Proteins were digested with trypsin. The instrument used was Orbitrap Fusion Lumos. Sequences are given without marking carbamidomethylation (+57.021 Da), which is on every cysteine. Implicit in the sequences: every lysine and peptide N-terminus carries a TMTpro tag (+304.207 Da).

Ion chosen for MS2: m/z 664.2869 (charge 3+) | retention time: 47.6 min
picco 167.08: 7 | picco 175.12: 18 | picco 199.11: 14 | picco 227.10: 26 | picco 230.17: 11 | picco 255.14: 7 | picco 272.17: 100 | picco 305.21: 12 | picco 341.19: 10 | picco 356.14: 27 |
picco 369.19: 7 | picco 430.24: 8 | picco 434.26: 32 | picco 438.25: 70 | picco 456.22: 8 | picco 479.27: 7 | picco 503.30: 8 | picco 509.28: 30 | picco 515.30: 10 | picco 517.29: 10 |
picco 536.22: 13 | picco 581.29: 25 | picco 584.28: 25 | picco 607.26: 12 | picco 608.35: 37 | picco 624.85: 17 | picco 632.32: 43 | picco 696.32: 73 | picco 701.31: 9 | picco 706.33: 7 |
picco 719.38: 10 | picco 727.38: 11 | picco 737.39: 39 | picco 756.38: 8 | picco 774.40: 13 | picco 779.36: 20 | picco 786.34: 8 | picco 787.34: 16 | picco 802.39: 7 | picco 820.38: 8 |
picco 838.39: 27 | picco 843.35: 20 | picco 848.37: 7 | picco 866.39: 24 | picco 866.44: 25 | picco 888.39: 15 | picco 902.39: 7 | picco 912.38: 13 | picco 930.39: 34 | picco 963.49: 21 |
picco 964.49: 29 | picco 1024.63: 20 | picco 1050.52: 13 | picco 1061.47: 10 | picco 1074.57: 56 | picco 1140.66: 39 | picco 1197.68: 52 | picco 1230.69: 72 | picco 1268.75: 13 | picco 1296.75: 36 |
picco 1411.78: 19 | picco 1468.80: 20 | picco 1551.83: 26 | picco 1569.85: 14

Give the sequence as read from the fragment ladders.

A neutral mass of 1989.839 Da follows from the precursor at m/z 664.2869 with charge 3+.

For the y series, read from the C-terminus and start from water plus a proton (19.018):
y1 175.12: +156.10 = R
y2 272.17: +97.05 = P
y? 536.22: +264.05 = an unassigned stretch
y? 607.26: +71.04 = A
y? 706.33: +99.07 = V
y? 1061.47: +355.14 = an unassigned stretch
What remains between the final y ion and the whole peptide (MH+)? 929.38 = an unassigned stretch

The b series goes from the N-terminus, and its starting value is a proton (1.007):
b1 434.26: +433.25 = E with the terminal +304.21
b2 581.29: +147.03 = M(+15.99)
b3 696.32: +115.03 = D
b4 843.35: +147.03 = M(+15.99)
b5 930.39: +87.04 = S

Putting the steps together: EM[Oxidation]DM[Oxidation]S<gap 355.14>VA<gap 264.05>PR. This is not a full sequence.

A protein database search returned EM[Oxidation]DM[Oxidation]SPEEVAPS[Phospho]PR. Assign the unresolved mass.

The gap of 355.14 is PEE, calculated 355.138.
The gap of 264.05 is PS[Phospho], calculated 264.051.
The peptide's calculated mass is 1989.839 Da.

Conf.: near certain
Peak labels: 175.12 y1, 199.11 internal PE-28, 227.10 internal PE, 255.14 y2-17, 272.17 y2, 305.21 cleaved tag, 341.19 y3-98, 356.14 internal PEE, 434.26 b1, 438.25 y4-98, 509.28 y5-98, 517.29 b2-64, 536.22 y4, 581.29 b2, 607.26 y5, 608.35 y6-98, 632.32 b3-64, 696.32 b3, 706.33 y6, 737.39 y7-98, 779.36 b4-64, 843.35 b4, 866.39 b5-64, 866.44 y8-98, 902.39 a5, 912.38 b5-18, 930.39 b5, 963.49 y9-98, 1050.52 y10-98, 1061.47 y9